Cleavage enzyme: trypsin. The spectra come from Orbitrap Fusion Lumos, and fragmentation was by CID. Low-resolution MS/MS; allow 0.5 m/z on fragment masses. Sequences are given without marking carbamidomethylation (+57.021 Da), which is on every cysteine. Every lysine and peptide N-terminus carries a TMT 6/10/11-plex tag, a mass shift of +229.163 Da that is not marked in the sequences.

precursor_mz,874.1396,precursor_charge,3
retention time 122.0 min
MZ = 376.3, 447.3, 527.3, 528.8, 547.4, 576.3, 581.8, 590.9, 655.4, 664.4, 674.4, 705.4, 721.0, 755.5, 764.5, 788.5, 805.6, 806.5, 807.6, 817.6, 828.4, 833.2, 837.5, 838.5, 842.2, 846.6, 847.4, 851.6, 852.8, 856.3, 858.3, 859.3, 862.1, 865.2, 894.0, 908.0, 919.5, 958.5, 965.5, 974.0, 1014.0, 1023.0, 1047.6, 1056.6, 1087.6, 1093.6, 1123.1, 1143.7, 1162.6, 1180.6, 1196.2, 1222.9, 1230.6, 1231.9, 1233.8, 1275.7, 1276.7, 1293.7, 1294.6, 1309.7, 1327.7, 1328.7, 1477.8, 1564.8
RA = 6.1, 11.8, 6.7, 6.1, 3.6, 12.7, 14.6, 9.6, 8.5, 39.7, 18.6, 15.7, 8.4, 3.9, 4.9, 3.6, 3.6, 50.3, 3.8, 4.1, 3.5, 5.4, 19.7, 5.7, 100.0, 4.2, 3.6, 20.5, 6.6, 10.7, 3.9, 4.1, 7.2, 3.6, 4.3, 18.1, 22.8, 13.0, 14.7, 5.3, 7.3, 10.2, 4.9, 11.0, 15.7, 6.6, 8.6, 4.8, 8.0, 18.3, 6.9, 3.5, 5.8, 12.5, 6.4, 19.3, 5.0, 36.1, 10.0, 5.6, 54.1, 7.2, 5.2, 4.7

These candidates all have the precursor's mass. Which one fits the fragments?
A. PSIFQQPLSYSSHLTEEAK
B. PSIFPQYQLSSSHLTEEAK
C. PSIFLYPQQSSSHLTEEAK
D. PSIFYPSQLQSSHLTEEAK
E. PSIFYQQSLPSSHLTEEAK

Which one? E, PSIFYQQSLPSSHLTEEAK. b and y ion matches: 22 for A, 22 for B, 22 for C, 23 for D and 32 for E.

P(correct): 99%
Peaks accounted for:
y1 376.3
y2 447.3
y3 576.3
y4 705.4
y5 806.5
y6 919.5
y7 1056.6
y7(2+) 528.8
y8 1143.7
y9 1230.6
y10 1327.7
y10(2+) 664.4
y11(2+) 721.0
y12(2+) 764.5
y13(2+) 828.4
y15(2+) 974.0
y16(2+) 1047.6
b3 527.3
b4 674.4
b5 837.5
b6 965.5
b7 1093.6
b8 1180.6
b8(2+) 590.9
b9 1293.7
b11 1477.8
b12 1564.8
b13(2+) 851.6
b14(2+) 908.0
b15(2+) 958.5
b16(2+) 1023.0
b17(2+) 1087.6
b18(2+) 1123.1
y5-H2O 788.5
y10-H2O 1309.7
y10-H2O(2+) 655.4
y12-H2O(2+) 755.5
b8-H2O 1162.6
b9-H2O 1275.7
b16-H2O(2+) 1014.0
y5+i 807.6
b5+i 838.5
b9+i 1294.6
y10+i 1328.7